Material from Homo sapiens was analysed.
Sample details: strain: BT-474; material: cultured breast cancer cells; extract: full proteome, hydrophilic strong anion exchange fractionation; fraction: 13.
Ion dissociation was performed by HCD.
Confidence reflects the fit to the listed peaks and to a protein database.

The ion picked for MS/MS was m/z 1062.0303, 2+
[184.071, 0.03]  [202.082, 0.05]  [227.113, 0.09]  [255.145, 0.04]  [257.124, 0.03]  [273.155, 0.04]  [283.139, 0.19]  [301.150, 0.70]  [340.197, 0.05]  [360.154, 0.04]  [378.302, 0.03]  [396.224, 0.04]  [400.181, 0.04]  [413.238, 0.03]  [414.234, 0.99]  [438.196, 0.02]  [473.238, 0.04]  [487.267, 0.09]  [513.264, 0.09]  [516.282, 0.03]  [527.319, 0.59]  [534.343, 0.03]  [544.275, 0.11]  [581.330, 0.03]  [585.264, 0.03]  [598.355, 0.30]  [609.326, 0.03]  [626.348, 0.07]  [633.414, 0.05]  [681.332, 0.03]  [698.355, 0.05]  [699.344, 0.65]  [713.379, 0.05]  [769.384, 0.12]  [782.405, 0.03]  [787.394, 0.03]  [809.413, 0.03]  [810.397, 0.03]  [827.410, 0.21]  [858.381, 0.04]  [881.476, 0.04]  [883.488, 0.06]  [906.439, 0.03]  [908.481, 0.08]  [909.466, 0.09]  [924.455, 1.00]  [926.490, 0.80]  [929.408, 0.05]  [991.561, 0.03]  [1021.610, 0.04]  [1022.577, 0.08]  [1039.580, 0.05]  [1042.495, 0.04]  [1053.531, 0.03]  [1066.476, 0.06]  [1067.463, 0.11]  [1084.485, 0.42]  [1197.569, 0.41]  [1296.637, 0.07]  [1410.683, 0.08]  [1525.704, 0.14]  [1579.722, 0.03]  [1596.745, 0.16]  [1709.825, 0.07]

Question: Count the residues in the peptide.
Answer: 20 residues long.

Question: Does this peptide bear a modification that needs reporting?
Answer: Yes, this peptide carries carbamylation on the N-terminus and carbamidomethylation on C11.

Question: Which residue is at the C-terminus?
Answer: Histidine, i.e. H.

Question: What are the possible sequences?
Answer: (+43.01)-GTVLLADNVIC(+57.02)PGAPDFLAH - 99%

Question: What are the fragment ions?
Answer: y2 at 227.113, y3 at 340.197, y4 at 487.267, y6 at 699.344, y9 at 924.455, y10 at 1084.485, y11 at 1197.569, y13 at 1410.683, y14 at 1525.704, y15 at 1596.745, y16 at 1709.825, b2 at 202.082, b3 at 301.150, b4 at 414.234, b5 at 527.319, b6 at 598.355, b7 at 713.379, b9 at 926.490, b10 at 1039.580, y6-H2O at 681.332, y9-H2O at 906.439, y10-H2O at 1066.476, y15-NH3 at 1579.722, b2-H2O at 184.071, b3-H2O at 283.139, b4-H2O at 396.224, b8-H2O at 809.413, b8-NH3 at 810.397, b9-H2O at 908.481, b9-NH3 at 909.466, a3 at 273.155, internal PDF at 360.154, internal ADNV at 400.181, internal LLAD at 413.238, internal PGAPD at 438.196, internal PDFL at 473.238, internal PDFLA at 544.275, internal PGAPDF at 585.264

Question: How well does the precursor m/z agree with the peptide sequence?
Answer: With a calculated m/z of 1062.0331, the error comes to -2.7 ppm.

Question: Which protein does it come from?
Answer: Catechol O-methyltransferase (COMT, P21964), residues 213 to 232.

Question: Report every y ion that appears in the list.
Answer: y2, y3, y4, y6, y9, y10, y11, y13, y14, y15 and y16.